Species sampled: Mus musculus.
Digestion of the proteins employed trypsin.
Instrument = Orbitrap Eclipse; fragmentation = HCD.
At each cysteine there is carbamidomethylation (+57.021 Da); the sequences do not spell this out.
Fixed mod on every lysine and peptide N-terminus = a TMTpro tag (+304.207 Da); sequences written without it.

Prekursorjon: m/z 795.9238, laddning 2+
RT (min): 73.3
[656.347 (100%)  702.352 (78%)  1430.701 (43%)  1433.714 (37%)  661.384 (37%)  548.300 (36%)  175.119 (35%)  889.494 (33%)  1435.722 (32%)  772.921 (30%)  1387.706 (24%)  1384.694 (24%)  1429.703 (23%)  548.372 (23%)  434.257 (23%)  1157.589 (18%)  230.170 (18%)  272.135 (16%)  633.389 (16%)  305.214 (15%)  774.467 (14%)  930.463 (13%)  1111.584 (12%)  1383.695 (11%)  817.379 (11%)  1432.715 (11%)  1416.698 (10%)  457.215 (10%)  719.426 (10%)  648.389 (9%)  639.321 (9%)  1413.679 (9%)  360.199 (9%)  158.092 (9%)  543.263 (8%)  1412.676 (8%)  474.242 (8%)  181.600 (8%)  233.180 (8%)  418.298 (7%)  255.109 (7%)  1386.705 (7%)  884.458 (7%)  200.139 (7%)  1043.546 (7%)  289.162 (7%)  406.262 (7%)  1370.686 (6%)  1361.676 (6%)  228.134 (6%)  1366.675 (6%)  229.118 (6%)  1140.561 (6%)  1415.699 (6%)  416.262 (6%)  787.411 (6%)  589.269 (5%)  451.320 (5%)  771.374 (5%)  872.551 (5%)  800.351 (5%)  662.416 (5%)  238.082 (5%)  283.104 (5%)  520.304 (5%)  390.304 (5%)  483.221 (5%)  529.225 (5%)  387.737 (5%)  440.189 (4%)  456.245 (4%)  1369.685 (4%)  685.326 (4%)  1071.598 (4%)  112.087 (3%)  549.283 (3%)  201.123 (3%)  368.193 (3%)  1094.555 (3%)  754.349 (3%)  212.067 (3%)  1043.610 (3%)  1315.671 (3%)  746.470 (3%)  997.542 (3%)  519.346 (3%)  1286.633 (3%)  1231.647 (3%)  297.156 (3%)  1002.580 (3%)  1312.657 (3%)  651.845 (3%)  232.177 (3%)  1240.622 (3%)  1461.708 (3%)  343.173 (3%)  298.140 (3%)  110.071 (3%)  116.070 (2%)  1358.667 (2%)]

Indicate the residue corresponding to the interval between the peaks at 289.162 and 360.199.
Gap 71.037: alanine (A), residue mass 71.037.

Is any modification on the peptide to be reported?
Yes; formylation on S7.

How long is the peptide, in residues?
Its length is 11 residues.

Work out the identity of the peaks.
175.12  y1
289.16  y2
360.20  y3
474.24  y4
589.27  y5
702.35  y6
817.38  y7
930.46  y8
1043.55  y9
1157.59  y10
434.26  b1
548.30  b2
661.38  b3
774.47  b4
889.49  b5
1002.58  b6
1231.65  b8
158.09  y1-NH3
272.14  y2-NH3
343.17  y3-NH3
457.22  y4-NH3
685.33  y6-NH3
800.35  y7-NH3
1140.56  y10-NH3
406.26  a1
520.30  a2
633.39  a3
746.47  a4
787.41  p-NH3 2+
456.25  int(NIID)
112.09  Imm-R-NH3
305.21  whole tag

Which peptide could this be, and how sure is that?
- ENIIDLS(fo)NANR: 0.90

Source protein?
Major urinary protein 11 (Mup11, P04938), residues 165 to 175; the same sequence is also encoded elsewhere (other genes: 13).

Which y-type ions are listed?
y1, y2, y3, y4, y5, y6, y7, y8, y9 and y10.

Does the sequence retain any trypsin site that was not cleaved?
No.